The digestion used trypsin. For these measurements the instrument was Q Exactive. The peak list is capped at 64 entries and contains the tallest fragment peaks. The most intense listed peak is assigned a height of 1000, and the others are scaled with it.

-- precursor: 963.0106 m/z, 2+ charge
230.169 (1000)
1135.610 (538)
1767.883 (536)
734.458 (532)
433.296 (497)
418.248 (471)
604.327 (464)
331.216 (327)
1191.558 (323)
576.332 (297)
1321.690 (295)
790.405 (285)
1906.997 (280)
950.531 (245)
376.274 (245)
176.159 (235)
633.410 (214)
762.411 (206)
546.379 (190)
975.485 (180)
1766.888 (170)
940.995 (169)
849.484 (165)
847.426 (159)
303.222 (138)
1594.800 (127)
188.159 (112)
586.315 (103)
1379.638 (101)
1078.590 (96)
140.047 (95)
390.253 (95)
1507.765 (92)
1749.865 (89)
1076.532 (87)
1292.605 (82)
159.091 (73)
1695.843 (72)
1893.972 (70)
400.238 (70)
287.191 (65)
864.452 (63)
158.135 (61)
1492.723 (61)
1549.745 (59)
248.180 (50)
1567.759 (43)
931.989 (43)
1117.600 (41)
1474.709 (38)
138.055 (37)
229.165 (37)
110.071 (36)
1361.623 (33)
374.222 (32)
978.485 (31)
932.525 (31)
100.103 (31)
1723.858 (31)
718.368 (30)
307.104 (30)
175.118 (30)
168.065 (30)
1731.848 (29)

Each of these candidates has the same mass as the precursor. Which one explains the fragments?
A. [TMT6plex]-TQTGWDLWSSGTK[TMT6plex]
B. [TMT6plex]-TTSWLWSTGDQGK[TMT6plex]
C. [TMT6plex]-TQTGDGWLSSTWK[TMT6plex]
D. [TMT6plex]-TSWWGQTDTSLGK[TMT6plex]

Answer: D

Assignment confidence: 0.99
Peaks accounted for: imm. W at 159.091, tag ion at 230.169, a1 at 303.222, b1 at 331.216, y1 at 376.274, a2 at 390.253, b2-H2O at 400.238, b2 at 418.248, y2 at 433.296, y3 at 546.379, a3 at 576.332, b3-H2O at 586.315, b3 at 604.327, y4 at 633.410, y5 at 734.458, a4 at 762.411, b4 at 790.405, b5 at 847.426, y6 at 849.484, y7-H2O at 932.525, y7 at 950.531, b6 at 975.485, b7 at 1076.532, y8 at 1078.590, y9-H2O at 1117.600, y9 at 1135.610, b8 at 1191.558, b9 at 1292.605, y10 at 1321.690, b10-H2O at 1361.623, b10 at 1379.638, b11-H2O at 1474.709, b11 at 1492.723, y11 at 1507.765, b12 at 1549.745, y12 at 1594.800